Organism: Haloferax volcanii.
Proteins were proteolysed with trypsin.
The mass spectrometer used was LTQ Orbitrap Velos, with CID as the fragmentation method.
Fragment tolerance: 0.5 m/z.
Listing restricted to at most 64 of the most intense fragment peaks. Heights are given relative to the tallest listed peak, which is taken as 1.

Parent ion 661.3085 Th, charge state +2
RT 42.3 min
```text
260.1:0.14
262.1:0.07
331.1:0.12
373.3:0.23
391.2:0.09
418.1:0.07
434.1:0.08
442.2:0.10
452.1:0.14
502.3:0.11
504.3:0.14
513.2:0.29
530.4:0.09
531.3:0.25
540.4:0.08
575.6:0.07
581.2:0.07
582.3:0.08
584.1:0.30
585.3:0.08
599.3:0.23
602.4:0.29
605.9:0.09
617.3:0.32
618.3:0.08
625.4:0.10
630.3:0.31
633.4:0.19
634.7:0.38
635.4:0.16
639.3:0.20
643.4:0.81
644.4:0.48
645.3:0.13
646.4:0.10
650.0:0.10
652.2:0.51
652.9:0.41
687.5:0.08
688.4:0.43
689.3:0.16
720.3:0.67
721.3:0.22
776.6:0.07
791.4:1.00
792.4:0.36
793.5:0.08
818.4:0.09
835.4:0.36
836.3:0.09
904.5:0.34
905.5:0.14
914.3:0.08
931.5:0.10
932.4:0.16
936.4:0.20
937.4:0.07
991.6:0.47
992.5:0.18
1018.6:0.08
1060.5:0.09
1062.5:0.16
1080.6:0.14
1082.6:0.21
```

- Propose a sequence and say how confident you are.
  1. SGDASLASELEDK (99%)

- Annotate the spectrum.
  791.4 y7 | 720.3 y6 | 652.2 precursor-H2O^2 | 991.6 y9 | 792.4 y7 13C | 904.5 y8 | 513.2 b6-H2O | 602.4 b7 | 531.3 b6 | 373.3 y3-H2O | 721.3 y6 13C | 633.4 y5 | 992.5 y9 13C | 1062.5 y10 | 905.5 y8 13C | 504.3 y4 | 260.1 b3 | 331.1 b4 | 931.5 b10 | 391.2 y3 | 818.4 b9 | 1060.5 b11 | 418.1 b5 | 262.1 y2